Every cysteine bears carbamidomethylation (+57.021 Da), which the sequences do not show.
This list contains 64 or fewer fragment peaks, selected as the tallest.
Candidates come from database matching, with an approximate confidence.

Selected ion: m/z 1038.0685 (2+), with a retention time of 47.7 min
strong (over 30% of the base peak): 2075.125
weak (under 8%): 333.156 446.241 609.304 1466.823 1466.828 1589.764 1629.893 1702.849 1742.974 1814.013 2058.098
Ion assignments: 1466.823 y13 | 1629.893 y14 | 1742.974 y15 | 1814.013 y16 | 333.156 b3 | 446.241 b4 | 609.304 b5 | 1589.764 b14 | 1702.849 b15 | 2075.125 precursor
Matches:
- NFAIYPNPSKDEVNILLK (prob. 90%)
Calculated monoisotopic mass: 2074.1099 Da
Precursor error: +6.0 ppm
Intensity explained: 96%
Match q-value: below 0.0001
Observed mass: 2074.122 Da

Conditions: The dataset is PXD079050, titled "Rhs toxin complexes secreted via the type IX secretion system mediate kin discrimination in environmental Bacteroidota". This sample is of Chryseobacterium nematophagum origin. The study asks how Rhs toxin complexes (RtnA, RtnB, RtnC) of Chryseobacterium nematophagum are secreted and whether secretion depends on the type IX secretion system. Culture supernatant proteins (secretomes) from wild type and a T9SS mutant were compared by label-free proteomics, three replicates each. Sample conditions: material: culture supernatant (secreted proteins); time: overnight culture; extract: TCA precipitation. Protease for the digest: trypsin. Instrument of acquisition: timsTOF HT.